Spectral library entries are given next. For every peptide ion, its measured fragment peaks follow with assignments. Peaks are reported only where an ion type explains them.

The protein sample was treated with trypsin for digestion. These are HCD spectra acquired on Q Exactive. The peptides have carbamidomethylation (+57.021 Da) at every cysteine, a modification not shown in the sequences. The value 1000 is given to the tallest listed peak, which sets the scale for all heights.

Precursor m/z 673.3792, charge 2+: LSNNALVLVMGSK
104.053 ... 680 (immonium M)
173.128 ... 226 (a2)
201.123 ... 213 (b2)
291.166 ... 388 (y3)
422.206 ... 820 (y4)
500.248 ... 234 (b5)
521.274 ... 385 (y5)
634.358 ... 721 (y6)
733.426 ... 1000 (y7)
846.514 ... 864 (y8)
1031.585 ... 234 (y10)
Assignment confidence: 0.99

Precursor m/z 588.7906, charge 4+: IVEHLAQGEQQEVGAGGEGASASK
101.071 ... 618 (immonium Q)
102.055 ... 528 (immonium E)
129.066 ... 377 (int GA)
129.102 ... 360 (y1-18)
147.113 ... 239 (y1)
187.071 ... 227 (int GE)
234.145 ... 292 (y2)
240.098 ... 312 (int EQ-18)
258.109 ... 204 (int EQ)
392.215 ... 438 (y4)
479.268 ... 187 (b4)
520.271 ... 805 (y6)
663.388 ... 303 (b6)
681.833 ... 338 (b12^2)
706.335 ... 391 (y8)
763.349 ... 814 (y9)
791.451 ... 423 (b7)
834.393 ... 186 (y10)
891.424 ... 1000 (y11)
977.497 ... 404 (b9)
1105.542 ... 257 (b10)
Assignment confidence: 0.99